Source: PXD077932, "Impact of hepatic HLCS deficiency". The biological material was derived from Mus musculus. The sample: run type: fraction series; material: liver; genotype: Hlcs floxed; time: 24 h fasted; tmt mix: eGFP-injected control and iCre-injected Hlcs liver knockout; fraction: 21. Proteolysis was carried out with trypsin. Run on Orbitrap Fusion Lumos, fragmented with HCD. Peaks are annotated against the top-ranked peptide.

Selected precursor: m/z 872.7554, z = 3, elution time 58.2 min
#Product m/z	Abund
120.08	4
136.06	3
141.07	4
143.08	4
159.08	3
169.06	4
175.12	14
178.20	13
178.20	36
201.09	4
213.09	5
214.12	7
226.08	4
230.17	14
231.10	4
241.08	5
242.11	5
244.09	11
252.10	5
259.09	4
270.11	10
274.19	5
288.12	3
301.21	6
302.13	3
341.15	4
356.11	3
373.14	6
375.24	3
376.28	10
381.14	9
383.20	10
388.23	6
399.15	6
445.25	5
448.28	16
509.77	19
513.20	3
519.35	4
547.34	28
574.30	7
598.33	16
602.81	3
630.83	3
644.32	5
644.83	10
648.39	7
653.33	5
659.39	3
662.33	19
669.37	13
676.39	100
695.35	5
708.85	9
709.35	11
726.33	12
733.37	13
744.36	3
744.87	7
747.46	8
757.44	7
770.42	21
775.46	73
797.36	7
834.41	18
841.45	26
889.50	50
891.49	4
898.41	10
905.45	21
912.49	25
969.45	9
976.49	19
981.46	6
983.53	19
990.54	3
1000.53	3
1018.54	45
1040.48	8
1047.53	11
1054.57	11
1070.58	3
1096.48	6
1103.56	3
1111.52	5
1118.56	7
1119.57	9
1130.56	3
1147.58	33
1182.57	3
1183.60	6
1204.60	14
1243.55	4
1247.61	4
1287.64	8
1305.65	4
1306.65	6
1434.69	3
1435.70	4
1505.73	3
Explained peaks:
m/z 175.12: y1
m/z 274.19: y2
m/z 375.24: y3
m/z 726.33: y6
m/z 797.36: y7
m/z 898.41: y8
m/z 969.45: y9
m/z 1040.48: y10
m/z 1111.52: y11
m/z 1182.57: y12
m/z 301.21: b1
m/z 448.28: b2
m/z 547.34: b3
m/z 676.39: b4
m/z 775.46: b5
m/z 889.50: b6
m/z 1018.54: b7
m/z 1147.58: b8
m/z 1204.60: b9
m/z 1305.65: b10
m/z 1434.69: b11
m/z 1505.73: b12
m/z 662.33: y6-CH4SO
m/z 733.37: y7-CH4SO
m/z 834.41: y8-CH4SO
m/z 905.45: y9-CH4SO
m/z 976.49: y10-CH4SO
m/z 1047.53: y11-CH4SO
m/z 1118.56: y12-CH4SO
m/z 1247.61: y13-CH4SO
m/z 757.44: b5-H2O
m/z 1000.53: b7-H2O
m/z 1130.56: b8-NH3
m/z 1287.64: b10-H2O
m/z 519.35: a3
m/z 648.39: a4
m/z 747.46: a5
m/z 990.54: a7
m/z 141.07: GT-H2O internal
m/z 143.08: AA internal
m/z 159.08: GT internal
m/z 201.09: EA internal
m/z 213.09: TE-H2O internal
m/z 214.12: VN internal
m/z 226.08: NE-H2O internal
m/z 231.10: TE internal
m/z 241.08: EE-H2O internal
m/z 244.09: NE internal
m/z 259.09: EE internal
m/z 270.11: EGT-H2O internal
m/z 288.12: EGT internal
m/z 302.13: TEA internal
m/z 373.14: NEE internal
m/z 120.08: immonium F
m/z 230.17: cleaved tag
m/z 1119.57: y12-CH4SO isotope
m/z 1306.65: b10 isotope
m/z 1435.70: b11 isotope
Top candidate: (+229.16)-AFVEVNEEGTEAAAATAGM(+15.99)M(+15.99)TVR 99%
Formula: C106[13C]4H179N28[15N]O40S2; Monoisotopic mass: 2615.2410 Da; Intensity explained: 66%; Bond coverage: 20 of 22; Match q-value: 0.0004; Order not shown by the fragments: G18-M20